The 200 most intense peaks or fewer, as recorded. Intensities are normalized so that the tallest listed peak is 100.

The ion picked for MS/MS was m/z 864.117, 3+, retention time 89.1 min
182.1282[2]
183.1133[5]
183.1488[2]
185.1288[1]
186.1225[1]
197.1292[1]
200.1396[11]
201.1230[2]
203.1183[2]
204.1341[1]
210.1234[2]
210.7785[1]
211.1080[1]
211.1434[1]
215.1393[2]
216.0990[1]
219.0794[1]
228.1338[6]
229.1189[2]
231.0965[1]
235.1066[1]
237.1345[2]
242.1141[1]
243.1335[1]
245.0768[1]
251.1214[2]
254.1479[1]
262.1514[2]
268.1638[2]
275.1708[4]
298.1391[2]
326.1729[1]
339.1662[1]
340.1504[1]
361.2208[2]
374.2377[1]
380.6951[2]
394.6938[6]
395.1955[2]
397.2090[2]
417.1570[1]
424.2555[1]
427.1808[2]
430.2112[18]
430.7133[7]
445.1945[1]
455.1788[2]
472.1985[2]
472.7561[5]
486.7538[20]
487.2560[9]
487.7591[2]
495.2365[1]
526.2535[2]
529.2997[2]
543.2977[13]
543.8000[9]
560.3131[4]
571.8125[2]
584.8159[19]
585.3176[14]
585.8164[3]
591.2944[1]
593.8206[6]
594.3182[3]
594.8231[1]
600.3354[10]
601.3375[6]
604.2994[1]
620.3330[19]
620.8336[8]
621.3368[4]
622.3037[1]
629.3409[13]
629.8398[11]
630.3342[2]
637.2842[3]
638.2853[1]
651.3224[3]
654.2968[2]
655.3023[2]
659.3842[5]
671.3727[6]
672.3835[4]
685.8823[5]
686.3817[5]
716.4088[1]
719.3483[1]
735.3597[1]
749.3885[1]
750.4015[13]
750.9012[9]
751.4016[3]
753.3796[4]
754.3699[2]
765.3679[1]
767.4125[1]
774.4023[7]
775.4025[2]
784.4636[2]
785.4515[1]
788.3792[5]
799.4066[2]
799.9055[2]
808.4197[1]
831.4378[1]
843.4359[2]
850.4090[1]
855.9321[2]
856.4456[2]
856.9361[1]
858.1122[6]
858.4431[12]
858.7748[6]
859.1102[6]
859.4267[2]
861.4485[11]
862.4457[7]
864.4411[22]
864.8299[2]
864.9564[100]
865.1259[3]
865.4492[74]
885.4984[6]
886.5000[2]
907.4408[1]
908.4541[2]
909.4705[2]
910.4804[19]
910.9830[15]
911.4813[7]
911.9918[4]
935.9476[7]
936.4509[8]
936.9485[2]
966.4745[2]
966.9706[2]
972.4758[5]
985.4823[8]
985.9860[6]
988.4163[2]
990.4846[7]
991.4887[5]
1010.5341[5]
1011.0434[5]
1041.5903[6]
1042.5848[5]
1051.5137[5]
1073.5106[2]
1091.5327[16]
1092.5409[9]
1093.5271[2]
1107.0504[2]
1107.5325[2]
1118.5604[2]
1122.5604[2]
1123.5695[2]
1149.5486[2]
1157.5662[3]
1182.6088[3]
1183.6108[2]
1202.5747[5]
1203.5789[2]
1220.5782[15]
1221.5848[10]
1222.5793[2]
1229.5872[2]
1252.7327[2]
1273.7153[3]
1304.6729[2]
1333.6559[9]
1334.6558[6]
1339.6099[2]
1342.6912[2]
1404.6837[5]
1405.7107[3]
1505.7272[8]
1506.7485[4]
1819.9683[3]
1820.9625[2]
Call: DREHLHALLTALETESDVAQVSR (prob. 0.90)
Modifications: none
Molecular formula: C109H180N34O39
Monoisotopic mass: 2589.3147 Da
Bond coverage: 17 of 22
Source protein: GTP pyrophosphokinase rsh (Pden_1400, A1B1V7)
Location: 674-696
Organism: Paracoccus denitrificans
Order not shown by the fragments: D1-L5, S22-R23
Identified fragments:
- b8++, 486.7538
- b11-H2O++, 620.3330
- b10-H2O++, 584.8159
- b7++, 430.2112
- y10+, 1091.5327
- y11+, 1220.5782
- b10-H2O++ iso1, 585.3176
- b13++, 750.4015
- b9++, 543.2977
- b11++, 629.3409
- precursor-NH3+++, 858.4431
- b11++ iso1, 629.8398
- internal-QV-CO, 200.1396
- y8+, 861.4485
- y11+ iso1, 1221.5848
- y10+ iso1, 1092.5409
- y12+, 1333.6559
- b9++ iso1, 543.8000
- b8++ iso1, 487.2560
- b13++ iso1, 750.9012
- b11-H2O++ iso1, 620.8336
- y14+, 1505.7272
- y9+, 990.4846
- y7+, 774.4023
- b7++ iso1, 430.7133
- y8+ iso1, 862.4457
- b10++, 593.8206
- b6++, 394.6938
- y12+ iso1, 1334.6558
- internal-QV, 228.1338
- precursor-H2O+++, 858.1122
- precursor-NH3+++ iso1, 858.7748
- precursor-NH3+++ iso2, 859.1102
- y6+, 659.3842
- b12++ iso1, 686.3817
- y11-H2O+, 1202.5747
- y9-H2O+, 972.4758
- b12++, 685.8823
- b6+, 788.3792
- y9+ iso1, 991.4887
- y13+, 1404.6837
- b19++, 1051.5137
- b11-H2O++ iso2, 621.3368
- y14++, 753.3796
- y5+, 560.3131
- b10-H2O++ iso2, 585.8164
- b13++ iso2, 751.4016
- b10++ iso1, 594.3182
- b5+, 651.3224
- y11-H2O+ iso1, 1203.5789
- b8++ iso2, 487.7591
- y3+, 361.2208
- b15-H2O++, 856.4456
- y2+, 262.1514
- y11+ iso2, 1222.5793
- b7+, 859.4267
- b20-NH3++, 1107.0504
- b17++, 966.4745
- internal-LT, 215.1393
- y8-H2O+, 843.4359
- y10-H2O+, 1073.5106
- b17++ iso1, 966.9706
- b6++ iso1, 395.1955
- y7+ iso1, 775.4025
- internal-ET, 231.0965
- internal-LE, 243.1335
- b10++ iso2, 594.8231
- internal-LT-H2O, 197.1292
- internal-AL, 185.1288

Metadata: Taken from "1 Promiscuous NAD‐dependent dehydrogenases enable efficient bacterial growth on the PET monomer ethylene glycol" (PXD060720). The sample originates from Paracoccus denitrificans SD1. Recorded for this sample: material: cells. Enzyme: trypsin. Peptides were fragmented with HCD and the spectra were recorded on Orbitrap Exploris 480.